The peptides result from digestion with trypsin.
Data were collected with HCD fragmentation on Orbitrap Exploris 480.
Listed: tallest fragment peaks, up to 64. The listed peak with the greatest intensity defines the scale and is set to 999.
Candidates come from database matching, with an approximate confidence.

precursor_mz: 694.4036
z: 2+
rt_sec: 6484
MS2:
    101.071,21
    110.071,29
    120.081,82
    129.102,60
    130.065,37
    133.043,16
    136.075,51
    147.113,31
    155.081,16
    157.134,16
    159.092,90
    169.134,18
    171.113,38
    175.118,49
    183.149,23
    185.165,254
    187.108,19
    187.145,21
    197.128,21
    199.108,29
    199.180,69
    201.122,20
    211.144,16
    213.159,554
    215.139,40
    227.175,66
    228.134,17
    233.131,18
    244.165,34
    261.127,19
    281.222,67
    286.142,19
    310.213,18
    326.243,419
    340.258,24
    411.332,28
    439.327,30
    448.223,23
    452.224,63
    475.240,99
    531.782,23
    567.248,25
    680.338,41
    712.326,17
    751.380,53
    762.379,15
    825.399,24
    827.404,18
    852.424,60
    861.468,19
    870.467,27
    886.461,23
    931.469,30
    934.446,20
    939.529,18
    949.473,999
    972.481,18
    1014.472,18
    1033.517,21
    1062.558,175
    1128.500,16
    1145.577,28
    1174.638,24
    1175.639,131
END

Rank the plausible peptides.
{"VLILPTALDNYR": "almost certain, 99%"}

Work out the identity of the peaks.
y1: 175.118
y3: 452.224
y4: 567.248
y5: 680.338
y7: 852.424
y8: 949.473
y8++: 475.240
y9: 1062.558
y9++: 531.782
y10: 1175.639
b2: 213.159
b3: 326.243
b4: 439.327
y8-H2O: 931.469
a2: 185.165
a4: 411.332
internal-PT-CO: 171.113
internal-LP-CO: 183.149
internal-PT: 199.108
internal-LI-CO: 199.180
internal-LP: 211.144
internal-LI: 227.175
internal-LIL: 340.258
imm. Y: 136.075